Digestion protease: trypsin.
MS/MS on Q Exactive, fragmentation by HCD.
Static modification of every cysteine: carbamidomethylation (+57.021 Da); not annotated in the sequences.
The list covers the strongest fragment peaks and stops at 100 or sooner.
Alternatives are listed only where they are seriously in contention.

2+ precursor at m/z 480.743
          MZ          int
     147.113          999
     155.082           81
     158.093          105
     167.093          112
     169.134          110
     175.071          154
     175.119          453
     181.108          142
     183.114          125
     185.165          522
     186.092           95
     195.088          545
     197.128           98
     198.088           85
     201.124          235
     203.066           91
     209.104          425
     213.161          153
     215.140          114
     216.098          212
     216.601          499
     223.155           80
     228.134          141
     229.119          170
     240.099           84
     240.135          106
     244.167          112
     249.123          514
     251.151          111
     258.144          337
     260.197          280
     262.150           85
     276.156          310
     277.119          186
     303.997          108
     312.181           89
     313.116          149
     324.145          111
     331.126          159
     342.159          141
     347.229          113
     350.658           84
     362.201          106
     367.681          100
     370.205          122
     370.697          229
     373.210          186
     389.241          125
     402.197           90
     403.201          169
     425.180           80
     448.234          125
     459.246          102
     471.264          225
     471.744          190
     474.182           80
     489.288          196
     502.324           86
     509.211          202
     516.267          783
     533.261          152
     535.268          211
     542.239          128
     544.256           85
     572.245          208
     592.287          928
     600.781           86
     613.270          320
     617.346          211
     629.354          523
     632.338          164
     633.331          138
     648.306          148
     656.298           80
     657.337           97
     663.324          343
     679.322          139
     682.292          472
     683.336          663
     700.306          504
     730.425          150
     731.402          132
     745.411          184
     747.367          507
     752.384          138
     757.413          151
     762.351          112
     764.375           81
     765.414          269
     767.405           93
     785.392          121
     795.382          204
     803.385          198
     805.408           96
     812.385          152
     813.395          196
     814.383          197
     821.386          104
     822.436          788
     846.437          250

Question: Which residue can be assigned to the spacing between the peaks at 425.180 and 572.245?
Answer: The distance between the peaks is 147.065, which fits the residue mass of phenylalanine (F), 147.068.

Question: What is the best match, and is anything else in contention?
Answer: HADTFLEK
Confidence: 0.90
Could also be: none close

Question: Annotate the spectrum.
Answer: y1 at 147.11 | a2 at 181.11 | b2 at 209.10 | y2-18 at 258.14 | y2 at 276.16 | y3 at 389.24 | b4 at 425.18 | p-18^2 at 471.74 | a5 at 544.26 | b5 at 572.25 | y6 at 752.38 | y7-18 at 805.41 | b7 at 814.38
Probably co-isolated: LVVM[Oxidation]QPEK, charge 2, m/z 480.26; its peaks: b2 at 213.16 | y3 at 373.21 | y5 at 648.31 | y6 at 747.37 | y7 at 846.44